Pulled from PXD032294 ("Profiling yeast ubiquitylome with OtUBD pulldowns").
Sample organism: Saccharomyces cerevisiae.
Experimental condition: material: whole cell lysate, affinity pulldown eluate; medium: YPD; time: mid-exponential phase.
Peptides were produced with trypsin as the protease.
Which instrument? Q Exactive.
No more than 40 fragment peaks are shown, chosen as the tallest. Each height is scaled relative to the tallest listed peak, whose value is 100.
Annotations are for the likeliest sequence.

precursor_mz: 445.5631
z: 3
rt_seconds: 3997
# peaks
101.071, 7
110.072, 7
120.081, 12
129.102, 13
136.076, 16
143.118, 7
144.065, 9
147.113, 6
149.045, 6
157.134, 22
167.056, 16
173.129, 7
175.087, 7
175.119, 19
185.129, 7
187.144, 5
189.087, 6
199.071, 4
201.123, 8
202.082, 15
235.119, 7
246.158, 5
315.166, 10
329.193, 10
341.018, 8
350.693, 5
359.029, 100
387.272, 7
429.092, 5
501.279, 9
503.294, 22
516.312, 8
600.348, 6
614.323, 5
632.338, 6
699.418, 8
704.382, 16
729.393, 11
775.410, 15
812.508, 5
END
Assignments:
| m/z | ion |
|---|---|
| 175.119 | y1 +R |
| 503.294 | y4 +SLQ |
| 632.338 | y5 +E |
| 729.393 | y6 +P |
| 202.082 | b2 +SN |
| 315.166 | b3 +I |
| 614.323 | y5-H2O |
| 101.071 | imm Q |
| 136.076 | imm Y |
Possible sequences:
1) SNIYQPESLQR (prob. 99%)
Modified residues: none
Mass error: +3.6 ppm
Matched intensity: 24%
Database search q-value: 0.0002
From protein: Arrestin-related trafficking adapter 3 (ALY2, P47029)
Species: Saccharomyces cerevisiae
Precursor neutral mass: 1333.667 Da